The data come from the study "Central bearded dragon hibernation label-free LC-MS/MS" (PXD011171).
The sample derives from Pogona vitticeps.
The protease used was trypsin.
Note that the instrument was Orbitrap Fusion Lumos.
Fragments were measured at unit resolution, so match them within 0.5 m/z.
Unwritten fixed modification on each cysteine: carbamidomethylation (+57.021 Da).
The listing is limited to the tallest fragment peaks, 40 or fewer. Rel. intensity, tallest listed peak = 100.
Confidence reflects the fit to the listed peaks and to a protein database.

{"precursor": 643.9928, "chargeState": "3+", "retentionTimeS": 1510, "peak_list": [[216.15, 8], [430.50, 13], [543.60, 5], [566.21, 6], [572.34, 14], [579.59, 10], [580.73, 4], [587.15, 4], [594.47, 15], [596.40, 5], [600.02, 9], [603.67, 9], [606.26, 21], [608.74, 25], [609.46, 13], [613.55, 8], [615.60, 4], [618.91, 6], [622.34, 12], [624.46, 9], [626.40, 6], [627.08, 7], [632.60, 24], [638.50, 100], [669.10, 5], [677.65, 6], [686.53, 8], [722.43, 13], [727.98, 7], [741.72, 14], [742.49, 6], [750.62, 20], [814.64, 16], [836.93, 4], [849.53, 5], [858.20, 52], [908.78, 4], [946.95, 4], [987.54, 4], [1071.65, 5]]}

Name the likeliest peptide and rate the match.
NTSKQQQQKHQYQQR
P(correct): 99%

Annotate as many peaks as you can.
430.50	y6(2+)
572.34	y13(3+)
594.47	y4
606.26	y14(3+)
622.34	y9(2+)
669.10	b11(2+)
686.53	y10(2+)
722.43	y5
750.62	y11(2+) or b12(2+)
814.64	y12(2+) or b13(2+)
858.20	y13(2+)
908.78	y14(2+)
987.54	y7
1071.65	b9

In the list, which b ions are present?
b9 and b11.

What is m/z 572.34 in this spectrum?
The ion y13(3+) gives the peak at m/z 572.34; it corresponds to the last 13 residues (SKQQQQKHQYQQR), charge 3+.